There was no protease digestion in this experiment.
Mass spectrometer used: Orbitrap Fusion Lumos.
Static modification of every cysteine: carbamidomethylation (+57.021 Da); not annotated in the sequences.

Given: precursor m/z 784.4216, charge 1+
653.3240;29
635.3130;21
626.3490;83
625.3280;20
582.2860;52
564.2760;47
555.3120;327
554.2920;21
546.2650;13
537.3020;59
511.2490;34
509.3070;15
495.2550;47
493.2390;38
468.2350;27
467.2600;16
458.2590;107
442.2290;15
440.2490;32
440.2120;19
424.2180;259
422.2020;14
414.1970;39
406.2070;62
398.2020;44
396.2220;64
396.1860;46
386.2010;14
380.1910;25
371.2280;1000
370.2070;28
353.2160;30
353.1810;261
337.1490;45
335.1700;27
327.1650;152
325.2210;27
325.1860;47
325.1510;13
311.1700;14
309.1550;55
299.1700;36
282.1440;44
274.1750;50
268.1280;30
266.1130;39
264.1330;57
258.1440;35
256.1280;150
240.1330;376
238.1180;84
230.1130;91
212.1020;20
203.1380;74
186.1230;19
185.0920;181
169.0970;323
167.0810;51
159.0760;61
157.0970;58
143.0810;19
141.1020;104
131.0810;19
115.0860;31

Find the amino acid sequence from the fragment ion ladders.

At charge 1+, a precursor m/z of 784.4216 gives a neutral mass of 783.414 Da.

y series from the C-terminal end, starting value H2O + H+ (19.018):
y2 203.1380: +184.1202 = a gap (could be A + L/I, in either order)
y3 274.1750: +71.0370 = A
y4 371.2280: +97.0530 = P
y5 458.2590: +87.0310 = S
y6 555.3120: +97.0530 = P
y7 626.3490: +71.0370 = A
Intact peptide (MH+) less the final y ion: 158.07 = a gap (could be A + S, or G + T, in either order)

Take a proton (1.007) as the start and read the b series from the N-terminus:
b2 159.0760: +158.0687 = a gap (could be A + S, or G + T, in either order)
b3 230.1130: +71.0370 = A
b4 327.1650: +97.0520 = P
b5 414.1970: +87.0320 = S
b6 511.2490: +97.0520 = P
b7 582.2860: +71.0370 = A
b8 653.3240: +71.0380 = A
Remaining mass between the last b ion and MH+ - H2O: 113.09 = L/I

These singly charged ions give only part of the sequence: (158.0687 Da)APSPAAL. Each L may be isoleucine.

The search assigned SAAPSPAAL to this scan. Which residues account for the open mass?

158.0687: SA, 158.069 by calculation
Calculated mass 783.413 Da; observed 783.414 Da.

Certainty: very strong, 99%
Assignments: 203.14 is y2 | 274.18 is y3 | 371.23 is y4 | 458.26 is y5 | 555.31 is y6 | 626.35 is y7 | 159.08 is b2 | 230.11 is b3 | 327.17 is b4 | 414.20 is b5 | 511.25 is b6 | 582.29 is b7 | 653.32 is b8 | 353.22 is y4-H2O | 440.25 is y5-H2O | 537.30 is y6-H2O | 309.16 is b4-H2O | 396.19 is b5-H2O | 493.24 is b6-H2O | 564.28 is b7-H2O | 635.31 is b8-H2O | 131.08 is a2 | 299.17 is a4 | 386.20 is a5 | 554.29 is a7 | 625.33 is a8 | 115.09 is int. AA-CO | 141.10 is int. AP-CO | 143.08 is int. AA | 157.10 is int. PS-CO | 167.08 is int. PS-H2O | 169.10 is int. AP | 185.09 is int. PS | 238.12 is int. APS-H2O | 240.13 is int. AAP | 256.13 is int. APS | 264.13 is int. PSP-H2O | 282.14 is int. PSP | 353.18 is int. APSP | 424.22 is int. PSPAA